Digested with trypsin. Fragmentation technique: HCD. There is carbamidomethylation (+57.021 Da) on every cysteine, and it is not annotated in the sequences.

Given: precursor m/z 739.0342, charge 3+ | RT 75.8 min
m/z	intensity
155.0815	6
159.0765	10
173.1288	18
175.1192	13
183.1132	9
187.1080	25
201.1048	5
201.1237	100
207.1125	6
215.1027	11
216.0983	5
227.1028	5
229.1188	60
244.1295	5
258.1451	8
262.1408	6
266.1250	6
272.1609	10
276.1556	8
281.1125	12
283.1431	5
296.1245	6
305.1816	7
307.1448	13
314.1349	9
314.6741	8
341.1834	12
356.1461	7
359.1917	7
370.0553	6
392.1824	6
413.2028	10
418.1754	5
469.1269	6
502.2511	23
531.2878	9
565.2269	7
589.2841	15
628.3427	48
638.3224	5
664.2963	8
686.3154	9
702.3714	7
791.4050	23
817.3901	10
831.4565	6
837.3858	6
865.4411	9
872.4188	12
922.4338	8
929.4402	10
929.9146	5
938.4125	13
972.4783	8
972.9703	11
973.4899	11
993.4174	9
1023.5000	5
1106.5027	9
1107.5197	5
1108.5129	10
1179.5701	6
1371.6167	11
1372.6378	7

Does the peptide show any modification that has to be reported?
The answer is no.

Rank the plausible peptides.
{"SAISIATSIHQLAEEVEECK": "99%"}

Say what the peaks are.
159.0765: b2
272.1609: b3
307.1448: y2
341.1834: b4-H2O
359.1917: b4
418.1754: y3-H2O
565.2269: y4
664.2963: y5
686.3154: y11(2+)
872.4188: y15(2+)
972.4783: y17(2+)
993.4174: y8
1106.5027: y9
1371.6167: y11